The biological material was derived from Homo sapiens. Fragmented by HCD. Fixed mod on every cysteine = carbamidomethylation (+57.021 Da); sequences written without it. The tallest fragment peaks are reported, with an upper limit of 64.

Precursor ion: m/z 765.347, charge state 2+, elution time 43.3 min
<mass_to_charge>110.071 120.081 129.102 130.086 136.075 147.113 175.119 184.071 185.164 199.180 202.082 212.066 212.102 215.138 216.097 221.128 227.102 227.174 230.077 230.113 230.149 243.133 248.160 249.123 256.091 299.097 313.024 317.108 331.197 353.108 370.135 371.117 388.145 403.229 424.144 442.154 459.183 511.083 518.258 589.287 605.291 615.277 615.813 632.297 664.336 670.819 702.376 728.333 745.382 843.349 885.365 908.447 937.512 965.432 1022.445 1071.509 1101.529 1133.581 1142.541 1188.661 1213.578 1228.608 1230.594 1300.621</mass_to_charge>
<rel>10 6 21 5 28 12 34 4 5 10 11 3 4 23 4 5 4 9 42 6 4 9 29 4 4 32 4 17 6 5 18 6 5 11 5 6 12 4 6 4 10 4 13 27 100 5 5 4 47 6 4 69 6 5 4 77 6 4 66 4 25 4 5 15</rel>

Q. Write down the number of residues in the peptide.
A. 13 residues long.

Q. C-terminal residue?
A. Arginine, symbol R.

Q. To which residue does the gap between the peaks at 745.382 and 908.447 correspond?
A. The spacing of 163.065 matches tyrosine (Y), whose residue mass is 163.063.

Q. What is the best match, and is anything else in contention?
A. NDSAAYYLNDLDR, probability 0.99

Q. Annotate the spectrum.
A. 175.12 = y(1), 403.23 = y(3), 518.26 = y(4), 632.30 = y(5), 745.38 = y(6), 908.45 = y(7), 1071.51 = y(8), 1142.54 = y(9), 1213.58 = y(10), 1300.62 = y(11), 230.08 = b(2), 317.11 = b(3), 388.15 = b(4), 459.18 = b(5), 615.28 = y(5)-NH3, 212.07 = b(2)-H2O, 299.10 = b(3)-H2O, 370.14 = b(4)-H2O, 371.12 = b(4)-NH3, 442.15 = b(5)-NH3, 202.08 = a(2), 212.10 = int. SAA-H2O, 230.11 = int. SAA, 136.08 = immonium Y